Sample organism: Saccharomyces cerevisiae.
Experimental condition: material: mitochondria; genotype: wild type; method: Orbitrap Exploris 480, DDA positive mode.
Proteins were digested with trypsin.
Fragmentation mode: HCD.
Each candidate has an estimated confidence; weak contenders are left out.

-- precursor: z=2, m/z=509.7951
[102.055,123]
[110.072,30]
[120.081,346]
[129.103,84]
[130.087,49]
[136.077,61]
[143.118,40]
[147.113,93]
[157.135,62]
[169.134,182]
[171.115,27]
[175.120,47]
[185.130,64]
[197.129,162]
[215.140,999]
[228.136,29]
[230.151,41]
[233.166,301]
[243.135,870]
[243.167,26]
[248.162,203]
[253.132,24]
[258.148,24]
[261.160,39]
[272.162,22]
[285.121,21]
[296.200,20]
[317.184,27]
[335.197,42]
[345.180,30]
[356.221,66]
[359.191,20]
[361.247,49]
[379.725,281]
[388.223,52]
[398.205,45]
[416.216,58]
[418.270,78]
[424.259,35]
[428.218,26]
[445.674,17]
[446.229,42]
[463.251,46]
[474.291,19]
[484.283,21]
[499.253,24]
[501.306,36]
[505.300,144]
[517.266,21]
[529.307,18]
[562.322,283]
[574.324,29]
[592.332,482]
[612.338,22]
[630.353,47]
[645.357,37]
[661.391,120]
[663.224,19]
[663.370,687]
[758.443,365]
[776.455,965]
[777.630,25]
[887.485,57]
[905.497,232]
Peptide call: LELASSGLTK, probability 0.99
Modifications: none; Cleavages seen: 9 of 9; Source protein: Dynamin-like GTPase MGM1, mitochondrial (MGM1, P32266); Protein's organism: Saccharomyces cerevisiae; Residues the ladder does not order: none
Interpreted peaks: 102.055 imm. E; 129.103 y1-H2O+; 130.087 y1-NH3+; 143.118 internal GL-CO; 147.113 y1+; 157.135 internal LA-CO; 171.115 internal GL; 185.130 internal LA; 215.140 a2+; 230.151 y2-H2O+; 243.135 b2+; 248.162 y2+; 258.148 internal SGL; 272.162 internal LAS; 345.180 internal SSGL; 356.221 b3+; 361.247 y3+; 379.725 y8-H2O++; 418.270 y4+; 505.300 y5+; 574.324 y6-H2O+; 592.332 y6+; 645.357 y7-H2O+; 663.370 y7+; 758.443 y8-H2O+; 776.455 y8+; 887.485 y9-H2O+; 905.497 y9+